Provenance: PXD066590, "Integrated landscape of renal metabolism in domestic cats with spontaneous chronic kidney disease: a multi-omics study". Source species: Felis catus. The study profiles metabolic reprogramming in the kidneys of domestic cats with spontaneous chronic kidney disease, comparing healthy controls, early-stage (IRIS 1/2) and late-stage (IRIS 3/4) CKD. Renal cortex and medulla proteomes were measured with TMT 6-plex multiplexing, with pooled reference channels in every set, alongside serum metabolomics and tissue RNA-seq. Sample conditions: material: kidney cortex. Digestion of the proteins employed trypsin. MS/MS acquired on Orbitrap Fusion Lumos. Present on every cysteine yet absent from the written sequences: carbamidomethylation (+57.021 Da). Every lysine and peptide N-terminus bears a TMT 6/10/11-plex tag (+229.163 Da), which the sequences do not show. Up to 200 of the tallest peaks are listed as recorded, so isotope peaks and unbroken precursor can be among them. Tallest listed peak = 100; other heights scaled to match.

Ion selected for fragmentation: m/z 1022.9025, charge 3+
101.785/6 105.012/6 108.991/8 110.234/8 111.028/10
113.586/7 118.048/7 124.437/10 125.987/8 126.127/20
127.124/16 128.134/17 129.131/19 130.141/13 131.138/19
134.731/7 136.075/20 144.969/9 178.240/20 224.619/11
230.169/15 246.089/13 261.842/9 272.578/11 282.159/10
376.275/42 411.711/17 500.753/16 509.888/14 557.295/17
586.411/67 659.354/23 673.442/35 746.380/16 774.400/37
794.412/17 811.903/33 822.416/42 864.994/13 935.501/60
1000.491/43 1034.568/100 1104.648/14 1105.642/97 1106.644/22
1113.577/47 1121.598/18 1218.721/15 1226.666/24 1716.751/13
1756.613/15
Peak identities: y1 +K 376.28 | y3 +PL 586.41 | y4 +S 673.44 | y8 1105.64 | y9 +L 1218.72 | b4 659.35 | b5 +Y 822.42 | b6 +L 935.50 | b7 +V 1034.57 | b8 +S 1121.60 | int. NM 246.09 | imm Y 136.08 | whole tag 230.17 | tag reporter 126.13 | tag reporter 127.12 | tag reporter 128.13 | tag reporter 129.13 | tag reporter 130.14 | tag reporter 131.14 | y8 13C 1106.64
Top candidate: ESVNYLVSQQNMLLLPTSFSPLK
Estimated confidence: 90%
Theoretical neutral mass: 3065.6877 Da | Error: -0.7 ppm | Share of listed intensity explained: 58% | From protein: NIPSNAP domain-containing protein (NIPSNAP3B, A0ABI7WQD2) | Protein positions: 224-246 | Taxon: Felis catus | Neutral mass: 3065.686 Da | Residues the ladder does not order: E1-N4, Q9-L14, P16-F19, P21-L22